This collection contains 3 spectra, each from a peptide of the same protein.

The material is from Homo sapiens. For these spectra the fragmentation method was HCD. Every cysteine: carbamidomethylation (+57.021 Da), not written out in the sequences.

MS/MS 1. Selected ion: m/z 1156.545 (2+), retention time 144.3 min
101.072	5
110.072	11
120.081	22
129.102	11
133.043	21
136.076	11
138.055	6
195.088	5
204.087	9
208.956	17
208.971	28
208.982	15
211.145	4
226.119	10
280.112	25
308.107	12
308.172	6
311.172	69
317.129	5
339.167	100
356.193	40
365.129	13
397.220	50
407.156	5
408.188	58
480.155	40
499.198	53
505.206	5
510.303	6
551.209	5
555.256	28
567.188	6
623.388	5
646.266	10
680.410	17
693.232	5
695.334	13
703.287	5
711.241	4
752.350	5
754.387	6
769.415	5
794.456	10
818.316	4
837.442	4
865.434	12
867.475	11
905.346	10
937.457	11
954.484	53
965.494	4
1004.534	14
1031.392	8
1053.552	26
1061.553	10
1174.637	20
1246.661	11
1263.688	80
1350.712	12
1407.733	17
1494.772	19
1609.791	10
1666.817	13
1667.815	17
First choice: [-17.0265]-QAGVCFGDSGSPLVCNGLIHGIA
Match confidence: 0.99
Peak annotations: {"b4": 339.167, "y12": 1263.688, "a4": 311.172, "y9": 954.484, "b5": 499.198, "y4": 397.220, "int. CFGD": 480.155, "y10": 1053.552, "int. CF-CO": 280.112, "Imm-F": 120.081, "Imm-C(cam)": 133.043, "y15": 1494.772, "y17 isotope": 1667.815, "y7": 680.410, "y14": 1407.733, "y17": 1666.817, "int. CFG": 365.129, "y13": 1350.712, "int. CF": 308.107, "y9-NH3": 937.457, "Imm-H": 110.072, "y12-NH3": 1246.661, "b6": 646.266, "y16": 1609.791, "y8": 794.456, "b9": 905.346, "b11-H2O": 1031.392, "y5": 510.303, "int. IHG": 308.172, "int. GVC": 317.129, "b7": 703.287, "int. FGDS": 407.156, "int. HG": 195.088, "Imm-Q": 101.072, "y6": 623.388, "b8": 818.316, "int. PL": 211.145}

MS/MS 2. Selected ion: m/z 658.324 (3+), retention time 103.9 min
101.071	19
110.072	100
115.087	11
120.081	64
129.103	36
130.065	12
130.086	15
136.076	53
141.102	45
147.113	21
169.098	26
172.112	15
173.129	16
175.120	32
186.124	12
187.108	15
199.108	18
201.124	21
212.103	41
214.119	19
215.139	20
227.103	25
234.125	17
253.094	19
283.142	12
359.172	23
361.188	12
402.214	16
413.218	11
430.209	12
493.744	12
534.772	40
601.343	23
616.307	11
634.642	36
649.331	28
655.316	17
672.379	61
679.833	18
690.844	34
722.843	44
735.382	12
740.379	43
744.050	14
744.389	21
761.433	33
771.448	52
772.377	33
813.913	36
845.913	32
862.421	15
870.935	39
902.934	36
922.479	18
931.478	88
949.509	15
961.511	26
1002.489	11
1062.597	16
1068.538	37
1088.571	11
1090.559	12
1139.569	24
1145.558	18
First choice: APNFVM[+15.9949]SAAHCVANVNVR
Match confidence: 0.99
Peak annotations: {"Imm-H": 110.072, "y8": 931.478, "Imm-F": 120.081, "y6": 672.379, "y7": 771.448, "a2": 141.102, "y13++": 722.843, "y14-CH4SO++": 740.379, "int. PN": 212.103, "y9++": 534.772, "y16-CH4SO++": 870.935, "y9": 1068.538, "y15-CH4SO++": 813.913, "y17+++": 634.642, "y16++": 902.934, "y13-CH4SO++": 690.844, "y14++": 772.377, "y15++": 845.913, "y1": 175.120, "y12++": 649.331, "b2": 169.098, "y10": 1139.569, "int. PNF": 359.172, "y5": 601.343, "int. NV": 214.119, "a4": 402.214, "b3": 283.142, "int. NV-CO": 186.124, "int. NFV": 361.188, "b4": 430.209}

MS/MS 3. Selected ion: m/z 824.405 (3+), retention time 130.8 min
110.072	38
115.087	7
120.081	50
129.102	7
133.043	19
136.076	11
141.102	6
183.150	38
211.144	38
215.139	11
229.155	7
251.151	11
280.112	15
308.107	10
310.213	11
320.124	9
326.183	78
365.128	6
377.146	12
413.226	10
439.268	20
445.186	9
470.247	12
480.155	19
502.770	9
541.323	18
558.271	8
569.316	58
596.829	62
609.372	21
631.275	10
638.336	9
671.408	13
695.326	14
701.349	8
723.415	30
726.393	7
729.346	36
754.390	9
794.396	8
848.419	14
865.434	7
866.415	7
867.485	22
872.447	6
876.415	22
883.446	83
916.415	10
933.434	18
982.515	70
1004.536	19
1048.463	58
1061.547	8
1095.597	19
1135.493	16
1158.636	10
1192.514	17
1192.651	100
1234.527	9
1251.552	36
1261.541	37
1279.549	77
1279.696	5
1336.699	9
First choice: GRQAGVCFGDSGSPLVCNGLIHGI
Match confidence: 0.99
Peak annotations: {"y11": 1192.651, "y8": 883.446, "y3": 326.183, "b13": 1279.549, "y9": 982.515, "y11++": 596.829, "b6": 569.316, "b10": 1048.463, "Imm-F": 120.081, "int. PL-CO": 183.150, "int. PL": 211.144, "Imm-H": 110.072, "b13-H2O": 1261.541, "a13": 1251.552, "b7": 729.346, "y7": 723.415, "b8": 876.415, "y6": 609.372, "y4": 439.268, "Imm-C(cam)": 133.043, "y10": 1095.597, "int. CFGD": 480.155, "a6": 541.323, "b9": 933.434, "b12": 1192.514, "b11": 1135.493, "int. CF-CO": 280.112, "a8": 848.419, "b5": 470.247, "int. IH": 251.151, "int. PLV": 310.213, "b9-NH3": 916.415, "b13-H2O++": 631.275, "int. CF": 308.107, "b4": 413.226, "int. FGD": 320.124, "int. CNGL": 445.186, "y13": 1336.699, "a7": 701.349, "y8-NH3": 866.415, "int. CFG": 365.128}

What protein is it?
Neutrophil elastase (ELANE, P08246).

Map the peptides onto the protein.
APNFVMSAAHCVANVNVR (61-78), GRQAGVCFGDSGSPLVCNGLIHGI (192-215), QAGVCFGDSGSPLVCNGLIHGIA (194-216).

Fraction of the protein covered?
16% of the protein: 43 of 267 residues.